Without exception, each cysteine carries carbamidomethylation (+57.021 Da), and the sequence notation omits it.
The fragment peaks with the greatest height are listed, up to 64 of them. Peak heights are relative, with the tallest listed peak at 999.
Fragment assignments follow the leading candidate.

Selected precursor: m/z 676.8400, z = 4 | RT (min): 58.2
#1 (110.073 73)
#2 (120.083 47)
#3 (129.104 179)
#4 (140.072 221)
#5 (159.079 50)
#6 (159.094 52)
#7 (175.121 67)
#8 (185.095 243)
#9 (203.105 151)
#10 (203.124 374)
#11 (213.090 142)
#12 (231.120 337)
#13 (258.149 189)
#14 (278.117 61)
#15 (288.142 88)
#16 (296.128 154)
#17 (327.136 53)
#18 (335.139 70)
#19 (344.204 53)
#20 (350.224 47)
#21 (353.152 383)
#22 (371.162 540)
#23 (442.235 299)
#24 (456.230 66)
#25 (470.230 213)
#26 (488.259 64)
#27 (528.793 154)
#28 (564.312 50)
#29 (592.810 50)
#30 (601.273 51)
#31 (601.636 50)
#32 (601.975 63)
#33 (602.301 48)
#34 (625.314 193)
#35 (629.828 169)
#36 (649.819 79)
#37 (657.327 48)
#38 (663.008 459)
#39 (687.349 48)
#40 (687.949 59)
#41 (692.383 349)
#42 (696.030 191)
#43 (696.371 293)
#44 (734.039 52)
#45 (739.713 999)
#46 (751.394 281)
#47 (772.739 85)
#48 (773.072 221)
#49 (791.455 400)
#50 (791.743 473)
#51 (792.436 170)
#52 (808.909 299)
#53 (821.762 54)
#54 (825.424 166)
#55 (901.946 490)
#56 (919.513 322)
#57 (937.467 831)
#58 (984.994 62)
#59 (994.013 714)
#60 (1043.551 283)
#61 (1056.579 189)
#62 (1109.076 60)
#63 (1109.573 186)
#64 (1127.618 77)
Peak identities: 175.121 [y1 +R]; 564.312 [y4 +ELF]; 692.383 [y5 +Q]; 791.455 [y6 +V]; 919.513 [y7 +Q]; 1056.579 [y8 +H]; 528.793 [y8++]; 1127.618 [y9 +A]; 629.828 [y10++ +M]; 687.349 [y11++ +D]; 751.394 [y12++ +K]; 808.909 [y13++ +D]; 901.946 [y14++ +W]; 601.636 [y14+++]; 937.467 [y15++ +A]; 625.314 [y15+++]; 994.013 [y16++ +L]; 663.008 [y16+++]; 1043.551 [y17++ +V]; 696.030 [y17+++]; 1109.076 [y18++ +M]; 739.713 [y18+++]; 772.739 [y19+++ +V]; 791.743 [y20+++ +G]; 825.424 [y21+++ +T]; 984.994 [y16-H2O++]; 213.090 [b2-H2O]; 371.162 [b4-H2O]; 470.230 [b5-H2O]; 601.273 [b6-H2O]; 203.105 [a2]; 159.079 [internal-TG]; 203.124 [internal-VM-CO]; 231.120 [internal-VM]; 258.149 [internal-TGV]; 288.142 [internal-GVM]; 344.204 [internal-MVL]; 110.073 [immonium H]; 120.083 [immonium F]; 159.094 [immonium W]; 601.975 [y14+++ M+1]; 696.371 [y17+++ M+1]; 773.072 [y19+++ M+1]
Peptide candidates:
  ETTGVMVLAWDKDMAHQVQELFR - 99%
PTMs: none
Precursor mass error: +5.9 ppm
Cleavages seen: 19 of 22
Source protein: Pseudouridylate synthase RPUSD4, mitochondrial (RPUSD4, Q96CM3)
Neutral mass: 2703.331 Da

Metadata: Derived from Homo sapiens. The digesting enzyme was trypsin. Fragmentation mode: HCD.